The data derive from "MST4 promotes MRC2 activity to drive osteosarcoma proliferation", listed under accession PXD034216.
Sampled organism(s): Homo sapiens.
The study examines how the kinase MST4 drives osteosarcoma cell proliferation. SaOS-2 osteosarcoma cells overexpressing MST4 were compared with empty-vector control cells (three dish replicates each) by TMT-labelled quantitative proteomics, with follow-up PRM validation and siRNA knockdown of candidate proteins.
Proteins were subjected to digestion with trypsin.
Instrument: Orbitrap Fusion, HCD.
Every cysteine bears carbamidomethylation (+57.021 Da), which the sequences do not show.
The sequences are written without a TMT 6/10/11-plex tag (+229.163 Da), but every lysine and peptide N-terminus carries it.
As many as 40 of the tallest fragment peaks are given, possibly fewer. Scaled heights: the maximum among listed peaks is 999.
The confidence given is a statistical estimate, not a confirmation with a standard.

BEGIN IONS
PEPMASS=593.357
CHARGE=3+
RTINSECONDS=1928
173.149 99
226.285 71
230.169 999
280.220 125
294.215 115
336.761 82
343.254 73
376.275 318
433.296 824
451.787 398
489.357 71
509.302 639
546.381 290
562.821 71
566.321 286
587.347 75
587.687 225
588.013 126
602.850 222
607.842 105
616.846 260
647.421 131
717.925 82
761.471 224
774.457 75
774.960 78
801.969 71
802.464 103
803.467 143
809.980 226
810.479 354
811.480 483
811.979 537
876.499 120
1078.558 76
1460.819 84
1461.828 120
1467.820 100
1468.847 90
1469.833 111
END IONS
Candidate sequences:
1. KLSDDNTIGK	confident
Mods: only the fixed ones
Theoretical neutral mass: 1777.0554 Da
Source protein: Spectrin alpha chain, non-erythrocytic 1 (SPTAN1, Q13813)
Taxon: Homo sapiens
Observed mass: 1777.049 Da
Fragment annotation:
* 230.169 = intact tag
* 433.296 = y2
* 509.302 = b5++
* 451.787 = b4++
* 376.275 = y1
* 546.381 = y3
* 566.321 = b6++
* 616.846 = b7++
* 587.687 = p-NH3+++
* 761.471 = y5
* 647.421 = y4
* 876.499 = y6
* 294.215 = b1++
* 607.842 = b7-H2O++
* 1078.558 = y8
* 587.347 = p-H2O+++